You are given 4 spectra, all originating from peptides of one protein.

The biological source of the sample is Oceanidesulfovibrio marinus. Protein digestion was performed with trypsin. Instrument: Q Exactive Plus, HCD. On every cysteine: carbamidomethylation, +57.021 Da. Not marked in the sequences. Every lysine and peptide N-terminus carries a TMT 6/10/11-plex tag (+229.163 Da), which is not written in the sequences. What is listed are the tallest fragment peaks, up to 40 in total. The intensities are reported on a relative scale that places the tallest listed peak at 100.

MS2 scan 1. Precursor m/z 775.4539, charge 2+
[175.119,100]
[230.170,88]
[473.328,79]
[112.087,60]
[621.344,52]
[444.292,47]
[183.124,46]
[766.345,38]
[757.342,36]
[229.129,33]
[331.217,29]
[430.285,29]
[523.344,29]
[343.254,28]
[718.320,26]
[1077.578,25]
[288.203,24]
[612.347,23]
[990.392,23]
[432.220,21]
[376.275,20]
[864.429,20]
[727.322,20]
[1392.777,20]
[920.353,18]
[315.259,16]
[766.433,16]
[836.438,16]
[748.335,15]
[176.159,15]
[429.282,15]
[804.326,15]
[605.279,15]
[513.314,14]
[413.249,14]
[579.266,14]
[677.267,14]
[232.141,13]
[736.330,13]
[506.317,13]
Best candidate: TVGYGELQPK (0.99)
Fragment ions: 376.275: y1; 473.328: y2; 331.217: b1; 430.285: b2; 836.438: b6; 1077.578: b8; 230.170: intact tag

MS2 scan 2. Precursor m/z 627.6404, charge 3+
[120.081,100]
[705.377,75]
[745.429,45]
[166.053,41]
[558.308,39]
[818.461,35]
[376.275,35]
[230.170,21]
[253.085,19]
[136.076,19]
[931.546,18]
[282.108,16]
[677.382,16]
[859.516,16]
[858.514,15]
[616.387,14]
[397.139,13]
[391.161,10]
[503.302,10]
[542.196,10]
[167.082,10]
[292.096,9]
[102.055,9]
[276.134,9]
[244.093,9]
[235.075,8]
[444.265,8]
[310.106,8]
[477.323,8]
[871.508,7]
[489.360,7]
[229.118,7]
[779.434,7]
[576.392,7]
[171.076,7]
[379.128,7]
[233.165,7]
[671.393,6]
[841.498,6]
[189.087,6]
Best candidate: VDNFILFQDYSGSM(+15.99) (0.90)
Fragment ions: 166.053: y1; 253.085: y2; 310.106: y3; 397.139: y4; 444.265: b2; 558.308: b3; 705.377: b4; 818.461: b5; 931.546: b6; 102.055: y1-CH4SO; 189.087: y2-CH4SO; 235.075: y2-H2O; 292.096: y3-H2O; 379.128: y4-H2O; 542.196: y5-H2O; 677.382: a4; 244.093: QD internal; 276.134: FQ internal; 391.161: FQD internal; 120.081: Imm-F; 136.076: Imm-Y; 230.170: intact tag

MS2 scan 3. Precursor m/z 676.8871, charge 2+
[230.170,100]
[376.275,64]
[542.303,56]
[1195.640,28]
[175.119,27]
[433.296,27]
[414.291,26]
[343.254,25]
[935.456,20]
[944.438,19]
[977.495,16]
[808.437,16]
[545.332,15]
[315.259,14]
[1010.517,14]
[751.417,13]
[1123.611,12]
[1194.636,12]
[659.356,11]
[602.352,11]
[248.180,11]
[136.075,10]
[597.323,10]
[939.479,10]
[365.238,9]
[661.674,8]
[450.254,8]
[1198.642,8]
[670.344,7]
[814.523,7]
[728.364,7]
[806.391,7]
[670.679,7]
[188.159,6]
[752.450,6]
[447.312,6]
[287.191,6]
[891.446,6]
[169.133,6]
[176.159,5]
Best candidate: LAMGPYDK (0.99)
Fragment ions: 376.275: y1; 751.417: y4; 808.437: y5; 939.479: y6; 1010.517: y7; 343.254: b1; 414.291: b2; 545.332: b3; 602.352: b4; 977.495: b7; 315.259: a1; 136.075: Imm-Y; 230.170: intact tag

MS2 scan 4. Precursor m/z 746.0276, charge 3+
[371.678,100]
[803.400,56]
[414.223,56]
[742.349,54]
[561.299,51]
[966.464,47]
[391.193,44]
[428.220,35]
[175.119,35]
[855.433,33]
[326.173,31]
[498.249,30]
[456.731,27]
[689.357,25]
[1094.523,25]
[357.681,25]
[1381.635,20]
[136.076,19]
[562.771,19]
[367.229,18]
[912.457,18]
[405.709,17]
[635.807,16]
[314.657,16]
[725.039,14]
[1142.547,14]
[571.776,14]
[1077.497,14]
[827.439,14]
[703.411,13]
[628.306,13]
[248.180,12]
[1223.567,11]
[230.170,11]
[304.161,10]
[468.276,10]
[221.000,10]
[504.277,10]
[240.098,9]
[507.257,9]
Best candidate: HTCNIGTEQYNQGLSER (0.99)
Fragment ions: 175.119: y1; 304.161: y2; 391.193: y3; 504.277: y4; 561.299: y5; 689.357: y6; 803.400: y7; 966.464: y8; 1094.523: y9; 1223.567: y10; 1381.635: y12; 367.229: b1; 468.276: b2; 628.306: b3; 314.657: b3²⁺; 742.349: b4; 371.678: b4²⁺; 855.433: b5; 428.220: b5²⁺; 912.457: b6; 456.731: b6²⁺; 507.257: b7²⁺; 1142.547: b8; 571.776: b8²⁺; 635.807: b9²⁺; 1077.497: y9-NH3; 498.249: b7-H2O²⁺; 562.771: b8-H2O²⁺; 827.439: a5; 136.076: Imm-Y; 230.170: intact tag

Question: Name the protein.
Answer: OmpA-like domain-containing protein (DQK91_12675, A0A6P1ZG84).

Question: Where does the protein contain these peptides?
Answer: VDNFILFQDYSGSM (33-46), LAMGPYDK (91-98), HTCNIGTEQYNQGLSER (273-289), TVGYGELQPK (310-319).

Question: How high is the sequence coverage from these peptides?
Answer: 14% coverage, from 49 of 340 residues.